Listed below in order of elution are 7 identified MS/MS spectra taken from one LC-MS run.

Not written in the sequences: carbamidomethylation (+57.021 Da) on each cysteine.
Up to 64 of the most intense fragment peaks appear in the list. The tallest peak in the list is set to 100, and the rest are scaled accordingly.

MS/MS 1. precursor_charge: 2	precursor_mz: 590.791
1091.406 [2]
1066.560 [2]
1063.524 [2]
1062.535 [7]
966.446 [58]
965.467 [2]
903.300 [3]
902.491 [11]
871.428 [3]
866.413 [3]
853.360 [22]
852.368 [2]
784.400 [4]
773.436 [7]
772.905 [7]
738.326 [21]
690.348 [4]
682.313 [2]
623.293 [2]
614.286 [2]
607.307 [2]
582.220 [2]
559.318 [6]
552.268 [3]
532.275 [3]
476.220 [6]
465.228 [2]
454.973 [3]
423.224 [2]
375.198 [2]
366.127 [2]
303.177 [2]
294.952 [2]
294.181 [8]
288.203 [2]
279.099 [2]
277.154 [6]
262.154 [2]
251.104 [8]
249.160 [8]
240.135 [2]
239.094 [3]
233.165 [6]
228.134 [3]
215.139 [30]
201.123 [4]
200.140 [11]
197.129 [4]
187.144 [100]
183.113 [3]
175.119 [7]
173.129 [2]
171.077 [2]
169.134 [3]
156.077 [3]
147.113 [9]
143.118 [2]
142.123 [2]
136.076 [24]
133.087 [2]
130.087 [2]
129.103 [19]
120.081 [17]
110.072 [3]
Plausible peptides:
* TILDAN(+0.98)EEFK: 99%
Marked peaks:
1091.406 [2] ?
1066.560 [2] ?
1063.524 [2] ?
1062.535 [7] ?
966.446 [58] y8
965.467 [2] ?
903.300 [3] ?
902.491 [11] ?
871.428 [3] ?
866.413 [3] ?
853.360 [22] y7
852.368 [2] ?
784.400 [4] ?
773.436 [7] ?
772.905 [7] ?
738.326 [21] y6
690.348 [4] ?
682.313 [2] ?
623.293 [2] ?
614.286 [2] ?
607.307 [2] ?
582.220 [2] ?
559.318 [6] ?
552.268 [3] y4
532.275 [3] ?
476.220 [6] ?
465.228 [2] ?
454.973 [3] ?
423.224 [2] y3
375.198 [2] ?
366.127 [2] ?
303.177 [2] ?
294.952 [2] ?
294.181 [8] y2
288.203 [2] ?
279.099 [2] ?
277.154 [6] y2-NH3
262.154 [2] ?
251.104 [8] ?
249.160 [8] ?
240.135 [2] ?
239.094 [3] ?
233.165 [6] ?
228.134 [3] ?
215.139 [30] b2
201.123 [4] ?
200.140 [11] ?
197.129 [4] b2-H2O
187.144 [100] a2
183.113 [3] ?
175.119 [7] ?
173.129 [2] ?
171.077 [2] ?
169.134 [3] ?
156.077 [3] ?
147.113 [9] y1
143.118 [2] ?
142.123 [2] ?
136.076 [24] ?
133.087 [2] ?
130.087 [2] y1-NH3
129.103 [19] y1-H2O
120.081 [17] immonium F
110.072 [3] ?

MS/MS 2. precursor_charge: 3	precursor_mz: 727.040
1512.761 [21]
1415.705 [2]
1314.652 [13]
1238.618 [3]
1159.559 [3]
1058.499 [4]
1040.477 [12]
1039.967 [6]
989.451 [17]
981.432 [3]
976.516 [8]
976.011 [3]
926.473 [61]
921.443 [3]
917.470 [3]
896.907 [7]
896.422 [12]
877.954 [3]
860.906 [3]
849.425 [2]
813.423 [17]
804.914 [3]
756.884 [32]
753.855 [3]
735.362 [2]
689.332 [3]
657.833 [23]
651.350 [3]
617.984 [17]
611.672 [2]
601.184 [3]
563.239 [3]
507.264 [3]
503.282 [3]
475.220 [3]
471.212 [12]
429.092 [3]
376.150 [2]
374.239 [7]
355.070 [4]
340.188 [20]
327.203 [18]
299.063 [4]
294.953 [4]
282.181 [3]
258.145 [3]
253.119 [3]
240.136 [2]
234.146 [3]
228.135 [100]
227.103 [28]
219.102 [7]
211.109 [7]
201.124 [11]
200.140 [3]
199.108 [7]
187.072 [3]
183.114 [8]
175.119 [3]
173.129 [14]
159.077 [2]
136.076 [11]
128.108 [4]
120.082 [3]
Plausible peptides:
* INVPELPTPDEDNKLEVQK isolated at M+1: 90%
Marked peaks:
1512.761 [21] y13
1415.705 [2] y12
1314.652 [13] y11
1238.618 [3] ?
1159.559 [3] ?
1058.499 [4] ?
1040.477 [12] ?
1039.967 [6] ?
989.451 [17] ?
981.432 [3] ?
976.516 [8] y17++ isotope
976.011 [3] y17++
926.473 [61] y16++
921.443 [3] ?
917.470 [3] y16-H2O++
896.907 [7] ?
896.422 [12] ?
877.954 [3] y15++
860.906 [3] ?
849.425 [2] ?
813.423 [17] y14++
804.914 [3] y14-NH3++
756.884 [32] y13++
753.855 [3] ?
735.362 [2] ?
689.332 [3] ?
657.833 [23] y11++
651.350 [3] ?
617.984 [17] y16+++
611.672 [2] ?
601.184 [3] ?
563.239 [3] ?
507.264 [3] ?
503.282 [3] y4
475.220 [3] ?
471.212 [12] ?
429.092 [3] ?
376.150 [2] ?
374.239 [7] y3
355.070 [4] ?
340.188 [20] int. PEL
327.203 [18] b3
299.063 [4] ?
294.953 [4] ?
282.181 [3] ?
258.145 [3] y2-NH3
253.119 [3] ?
240.136 [2] ?
234.146 [3] ?
228.135 [100] b2
227.103 [28] int. PE
219.102 [7] ?
211.109 [7] b2-NH3
201.124 [11] ?
200.140 [3] a2
199.108 [7] int. PT
187.072 [3] ?
183.114 [8] ?
175.119 [3] ?
173.129 [14] ?
159.077 [2] ?
136.076 [11] ?
128.108 [4] ?
120.082 [3] ?

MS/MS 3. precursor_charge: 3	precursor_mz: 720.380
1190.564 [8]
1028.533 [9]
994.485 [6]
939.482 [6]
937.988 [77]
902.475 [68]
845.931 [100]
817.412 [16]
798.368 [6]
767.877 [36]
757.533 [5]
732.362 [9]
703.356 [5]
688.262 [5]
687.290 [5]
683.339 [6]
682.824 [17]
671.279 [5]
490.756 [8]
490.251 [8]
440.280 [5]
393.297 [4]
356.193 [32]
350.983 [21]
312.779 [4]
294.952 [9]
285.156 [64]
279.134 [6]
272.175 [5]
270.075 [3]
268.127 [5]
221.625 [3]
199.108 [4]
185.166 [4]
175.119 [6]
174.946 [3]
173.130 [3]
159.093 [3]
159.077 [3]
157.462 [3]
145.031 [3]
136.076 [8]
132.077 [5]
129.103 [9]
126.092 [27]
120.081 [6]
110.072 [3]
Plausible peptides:
* (+42.01)-NKALGVAVGGGVDGSRDELFR: 85%
Marked peaks:
1190.564 [8] ?
1028.533 [9] ?
994.485 [6] ?
939.482 [6] ?
937.988 [77] y19++
902.475 [68] y18++
845.931 [100] y17++
817.412 [16] y16++
798.368 [6] ?
767.877 [36] y15++
757.533 [5] ?
732.362 [9] y14++
703.356 [5] ?
688.262 [5] ?
687.290 [5] ?
683.339 [6] ?
682.824 [17] y13++
671.279 [5] ?
490.756 [8] y8++ isotope
490.251 [8] y8++
440.280 [5] ?
393.297 [4] ?
356.193 [32] b3
350.983 [21] ?
312.779 [4] ?
294.952 [9] ?
285.156 [64] b2
279.134 [6] ?
272.175 [5] ?
270.075 [3] ?
268.127 [5] b2-NH3
221.625 [3] ?
199.108 [4] ?
185.166 [4] ?
175.119 [6] y1
174.946 [3] ?
173.130 [3] ?
159.093 [3] ?
159.077 [3] ?
157.462 [3] ?
145.031 [3] ?
136.076 [8] ?
132.077 [5] ?
129.103 [9] ?
126.092 [27] ?
120.081 [6] immonium F
110.072 [3] ?

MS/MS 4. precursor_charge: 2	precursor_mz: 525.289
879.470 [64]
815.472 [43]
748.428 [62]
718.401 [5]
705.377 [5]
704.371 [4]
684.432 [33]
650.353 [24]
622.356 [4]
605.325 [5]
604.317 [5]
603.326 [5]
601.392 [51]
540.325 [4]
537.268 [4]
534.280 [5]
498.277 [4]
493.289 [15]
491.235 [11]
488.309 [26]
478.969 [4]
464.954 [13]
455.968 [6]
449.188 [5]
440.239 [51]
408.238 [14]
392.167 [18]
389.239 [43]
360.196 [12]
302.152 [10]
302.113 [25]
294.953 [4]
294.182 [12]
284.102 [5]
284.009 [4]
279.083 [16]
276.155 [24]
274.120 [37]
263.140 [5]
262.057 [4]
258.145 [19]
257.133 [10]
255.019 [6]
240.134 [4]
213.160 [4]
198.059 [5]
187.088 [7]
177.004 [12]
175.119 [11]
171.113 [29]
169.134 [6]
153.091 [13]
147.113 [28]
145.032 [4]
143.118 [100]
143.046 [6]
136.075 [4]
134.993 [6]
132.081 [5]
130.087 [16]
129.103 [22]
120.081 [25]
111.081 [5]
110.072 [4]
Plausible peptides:
* GLMM(+15.99)LVLEK: 99%
Marked peaks:
879.470 [64] y7
815.472 [43] y7-CH4SO
748.428 [62] y6
718.401 [5] ?
705.377 [5] ?
704.371 [4] ?
684.432 [33] y6-CH4SO
650.353 [24] ?
622.356 [4] ?
605.325 [5] ?
604.317 [5] ?
603.326 [5] ?
601.392 [51] y5
540.325 [4] ?
537.268 [4] ?
534.280 [5] ?
498.277 [4] b5-CH4SO
493.289 [15] p-CH4SO++
491.235 [11] int. MM(+15.99)LV
488.309 [26] y4
478.969 [4] ?
464.954 [13] ?
455.968 [6] ?
449.188 [5] b4
440.239 [51] y7++
408.238 [14] y7-CH4SO++
392.167 [18] int. LMM(+15.99)
389.239 [43] y3
360.196 [12] int. M(+15.99)LV
302.152 [10] b3
302.113 [25] ?
294.953 [4] ?
294.182 [12] ?
284.102 [5] ?
284.009 [4] ?
279.083 [16] int. MM(+15.99)
276.155 [24] y2
274.120 [37] ?
263.140 [5] ?
262.057 [4] ?
258.145 [19] y2-H2O
257.133 [10] ?
255.019 [6] ?
240.134 [4] ?
213.160 [4] int. LV
198.059 [5] ?
187.088 [7] ?
177.004 [12] ?
175.119 [11] ?
171.113 [29] b2
169.134 [6] ?
153.091 [13] ?
147.113 [28] y1
145.032 [4] ?
143.118 [100] a2
143.046 [6] ?
136.075 [4] ?
134.993 [6] ?
132.081 [5] ?
130.087 [16] y1-NH3
129.103 [22] y1-H2O
120.081 [25] ?
111.081 [5] ?
110.072 [4] ?

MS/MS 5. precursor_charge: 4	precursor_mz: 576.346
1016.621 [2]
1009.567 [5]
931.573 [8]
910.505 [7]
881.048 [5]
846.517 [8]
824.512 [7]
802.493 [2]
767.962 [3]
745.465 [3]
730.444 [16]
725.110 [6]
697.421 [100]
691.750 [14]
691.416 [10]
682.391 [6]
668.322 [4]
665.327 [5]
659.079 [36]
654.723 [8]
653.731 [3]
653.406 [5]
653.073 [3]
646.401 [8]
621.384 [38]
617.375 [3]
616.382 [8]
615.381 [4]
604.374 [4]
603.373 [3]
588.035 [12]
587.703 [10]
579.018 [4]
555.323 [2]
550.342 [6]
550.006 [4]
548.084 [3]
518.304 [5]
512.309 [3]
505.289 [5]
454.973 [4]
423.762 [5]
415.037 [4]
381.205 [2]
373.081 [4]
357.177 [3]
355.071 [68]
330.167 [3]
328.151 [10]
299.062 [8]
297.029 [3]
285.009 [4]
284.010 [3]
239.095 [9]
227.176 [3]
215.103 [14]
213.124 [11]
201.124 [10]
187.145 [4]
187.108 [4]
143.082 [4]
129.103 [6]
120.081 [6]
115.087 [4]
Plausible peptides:
* (+42.01)-AVDITLLFRASVKTVKTRNK: 99%
Marked peaks:
1016.621 [2] ?
1009.567 [5] ?
931.573 [8] y16++
910.505 [7] ?
881.048 [5] y15++
846.517 [8] y7
824.512 [7] y14++
802.493 [2] ?
767.962 [3] y13++
745.465 [3] y6
730.444 [16] y19+++
725.110 [6] ?
697.421 [100] y18+++
691.750 [14] ?
691.416 [10] ?
682.391 [6] ?
668.322 [4] ?
665.327 [5] ?
659.079 [36] y17+++
654.723 [8] ?
653.731 [3] ?
653.406 [5] ?
653.073 [3] ?
646.401 [8] y5
621.384 [38] y16+++
617.375 [3] ?
616.382 [8] y11++
615.381 [4] ?
604.374 [4] ?
603.373 [3] ?
588.035 [12] y15+++ isotope
587.703 [10] y15+++
579.018 [4] ?
555.323 [2] ?
550.342 [6] y14+++ isotope
550.006 [4] y14+++
548.084 [3] y19++++
518.304 [5] y4
512.309 [3] y13+++
505.289 [5] ?
454.973 [4] ?
423.762 [5] y7++
415.037 [4] ?
381.205 [2] ?
373.081 [4] ?
357.177 [3] ?
355.071 [68] ?
330.167 [3] int. DIT
328.151 [10] b3
299.062 [8] ?
297.029 [3] ?
285.009 [4] ?
284.010 [3] ?
239.095 [9] ?
227.176 [3] int. LL
215.103 [14] int. VD
213.124 [11] b2
201.124 [10] int. TV
187.145 [4] ?
187.108 [4] int. SV
143.082 [4] ?
129.103 [6] y1-H2O
120.081 [6] immonium F
115.087 [4] ?

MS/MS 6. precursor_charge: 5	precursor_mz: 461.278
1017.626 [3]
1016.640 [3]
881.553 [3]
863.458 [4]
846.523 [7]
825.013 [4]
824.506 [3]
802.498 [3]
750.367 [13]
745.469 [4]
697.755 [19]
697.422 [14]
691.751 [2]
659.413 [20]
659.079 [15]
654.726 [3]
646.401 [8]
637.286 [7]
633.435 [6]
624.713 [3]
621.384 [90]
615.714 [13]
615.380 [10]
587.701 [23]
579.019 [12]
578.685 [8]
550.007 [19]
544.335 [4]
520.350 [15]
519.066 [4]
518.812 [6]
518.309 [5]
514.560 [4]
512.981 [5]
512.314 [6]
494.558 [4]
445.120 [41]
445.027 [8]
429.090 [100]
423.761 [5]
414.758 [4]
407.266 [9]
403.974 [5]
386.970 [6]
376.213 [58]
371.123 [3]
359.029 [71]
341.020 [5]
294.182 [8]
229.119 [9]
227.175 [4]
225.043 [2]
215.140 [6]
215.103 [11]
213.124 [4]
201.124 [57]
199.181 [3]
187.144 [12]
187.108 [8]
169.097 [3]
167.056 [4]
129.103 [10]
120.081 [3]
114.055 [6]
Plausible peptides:
* (+42.01)-AVDITLLFRASVKTVKTRNK: 99%
Marked peaks:
1017.626 [3] ?
1016.640 [3] ?
881.553 [3] ?
863.458 [4] ?
846.523 [7] y7
825.013 [4] y14++ isotope
824.506 [3] y14++
802.498 [3] ?
750.367 [13] ?
745.469 [4] y6
697.755 [19] y18+++ isotope
697.422 [14] y18+++
691.751 [2] ?
659.413 [20] y17+++ isotope
659.079 [15] y17+++
654.726 [3] ?
646.401 [8] y5
637.286 [7] ?
633.435 [6] ?
624.713 [3] ?
621.384 [90] y16+++
615.714 [13] ?
615.380 [10] ?
587.701 [23] y15+++
579.019 [12] ?
578.685 [8] ?
550.007 [19] y14+++
544.335 [4] ?
520.350 [15] ?
519.066 [4] ?
518.812 [6] ?
518.309 [5] y4
514.560 [4] ?
512.981 [5] ?
512.314 [6] y13+++
494.558 [4] ?
445.120 [41] ?
445.027 [8] ?
429.090 [100] ?
423.761 [5] y7++
414.758 [4] y7-H2O++
407.266 [9] ?
403.974 [5] ?
386.970 [6] ?
376.213 [58] ?
371.123 [3] ?
359.029 [71] ?
341.020 [5] ?
294.182 [8] ?
229.119 [9] ?
227.175 [4] ?
225.043 [2] ?
215.140 [6] ?
215.103 [11] ?
213.124 [4] b2
201.124 [57] ?
199.181 [3] ?
187.144 [12] ?
187.108 [8] ?
169.097 [3] ?
167.056 [4] ?
129.103 [10] y1-H2O
120.081 [3] immonium F
114.055 [6] b1

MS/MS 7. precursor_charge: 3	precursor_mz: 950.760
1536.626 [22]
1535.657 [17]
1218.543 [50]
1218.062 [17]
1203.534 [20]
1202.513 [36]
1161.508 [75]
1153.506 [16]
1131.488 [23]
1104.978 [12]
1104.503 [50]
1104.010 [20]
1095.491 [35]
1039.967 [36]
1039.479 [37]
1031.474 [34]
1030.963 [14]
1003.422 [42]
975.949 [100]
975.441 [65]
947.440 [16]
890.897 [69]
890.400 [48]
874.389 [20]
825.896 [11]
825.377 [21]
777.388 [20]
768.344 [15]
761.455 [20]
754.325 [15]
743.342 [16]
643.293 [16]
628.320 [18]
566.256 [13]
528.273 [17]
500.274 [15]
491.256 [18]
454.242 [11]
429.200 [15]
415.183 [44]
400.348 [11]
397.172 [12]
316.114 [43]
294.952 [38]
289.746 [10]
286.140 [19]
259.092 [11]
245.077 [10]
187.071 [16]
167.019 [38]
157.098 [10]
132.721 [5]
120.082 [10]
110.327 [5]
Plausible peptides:
* VGEELDEQGIMLDAFAQEMDHTQSR isolated at M+1: 90%
Marked peaks:
1536.626 [22] ?
1535.657 [17] y13
1218.543 [50] ?
1218.062 [17] y21++
1203.534 [20] ?
1202.513 [36] y10
1161.508 [75] y20++
1153.506 [16] ?
1131.488 [23] y9
1104.978 [12] ?
1104.503 [50] y19++ isotope
1104.010 [20] y19++
1095.491 [35] y19-NH3++
1039.967 [36] ?
1039.479 [37] y18++
1031.474 [34] y18-NH3++ isotope
1030.963 [14] y18-NH3++
1003.422 [42] y8
975.949 [100] y17++ isotope
975.441 [65] y17++
947.440 [16] ?
890.897 [69] y15++ isotope
890.400 [48] y15++
874.389 [20] y7
825.896 [11] ?
825.377 [21] ?
777.388 [20] ?
768.344 [15] y13++
761.455 [20] ?
754.325 [15] b7-H2O
743.342 [16] y6
643.293 [16] b6
628.320 [18] y5
566.256 [13] y9++
528.273 [17] b5
500.274 [15] a5
491.256 [18] y4
454.242 [11] ?
429.200 [15] int. GEEL
415.183 [44] b4
400.348 [11] ?
397.172 [12] b4-H2O
316.114 [43] int. GEE
294.952 [38] ?
289.746 [10] ?
286.140 [19] b3
259.092 [11] int. EE
245.077 [10] int. DE
187.071 [16] int. GE
167.019 [38] ?
157.098 [10] b2
132.721 [5] ?
120.082 [10] immonium F
110.327 [5] ?

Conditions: Material from Homo sapiens was analysed. Proteins were subjected to digestion with trypsin. The fragments were produced by HCD.